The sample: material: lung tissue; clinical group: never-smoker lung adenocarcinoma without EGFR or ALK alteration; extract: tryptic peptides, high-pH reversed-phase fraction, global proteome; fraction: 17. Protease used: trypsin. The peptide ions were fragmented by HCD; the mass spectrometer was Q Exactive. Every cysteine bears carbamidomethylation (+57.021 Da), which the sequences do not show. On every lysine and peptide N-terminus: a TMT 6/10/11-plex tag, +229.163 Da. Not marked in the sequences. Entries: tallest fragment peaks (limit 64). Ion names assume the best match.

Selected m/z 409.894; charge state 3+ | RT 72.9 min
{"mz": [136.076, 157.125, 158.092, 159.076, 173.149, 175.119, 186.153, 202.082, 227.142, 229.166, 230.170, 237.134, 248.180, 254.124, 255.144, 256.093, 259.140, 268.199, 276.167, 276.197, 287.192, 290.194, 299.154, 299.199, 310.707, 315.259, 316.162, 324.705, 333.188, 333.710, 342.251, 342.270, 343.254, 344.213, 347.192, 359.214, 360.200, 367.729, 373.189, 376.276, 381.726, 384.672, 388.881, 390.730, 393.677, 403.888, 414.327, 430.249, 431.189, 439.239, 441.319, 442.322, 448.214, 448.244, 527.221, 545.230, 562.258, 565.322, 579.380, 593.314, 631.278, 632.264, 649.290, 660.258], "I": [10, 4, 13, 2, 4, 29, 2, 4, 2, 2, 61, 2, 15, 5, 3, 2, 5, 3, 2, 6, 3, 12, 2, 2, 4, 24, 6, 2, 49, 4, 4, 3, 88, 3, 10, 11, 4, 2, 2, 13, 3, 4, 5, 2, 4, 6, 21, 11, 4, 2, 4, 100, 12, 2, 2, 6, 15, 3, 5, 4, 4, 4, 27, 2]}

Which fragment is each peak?
158.092 y_1-NH3 | 159.076 internal-GT | 175.119 y_1 | 202.082 internal-SN | 230.170 intact tag | 237.134 internal-VH | 259.140 y_2-NH3 | 276.167 y_2 | 290.194 b_3^2+ | 315.259 a_1 | 316.162 y_3-NH3 | 324.705 b_4-H2O^2+ | 333.188 y_3 | 333.710 b_4^2+ | 343.254 b_1 | 381.726 b_5-H2O^2+ | 384.672 y_7-H2O^2+ | 390.730 b_5^2+ | 393.677 y_7^2+ | 403.888 parent-H2O^3+ | 414.327 a_2 | 431.189 y_4-NH3 | 439.239 b_6-H2O^2+ | 442.322 b_2 | 448.214 y_4 | 448.244 b_6^2+ | 545.230 y_5-NH3 | 562.258 y_5 | 579.380 b_3 | 631.278 y_6-H2O | 632.264 y_6-NH3 | 649.290 y_6

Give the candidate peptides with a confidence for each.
{"LVHSNDGTR": "almost certain"}

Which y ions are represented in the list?
y1, y2, y3, y4, y5, y6 and y7.

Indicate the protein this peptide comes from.
Smoothelin (SMTN, P53814), residues 672 to 680.

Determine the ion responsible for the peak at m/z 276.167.
The peak at m/z 276.167 comes from y_2, that is, the last 2 residues (TR), charge 1+.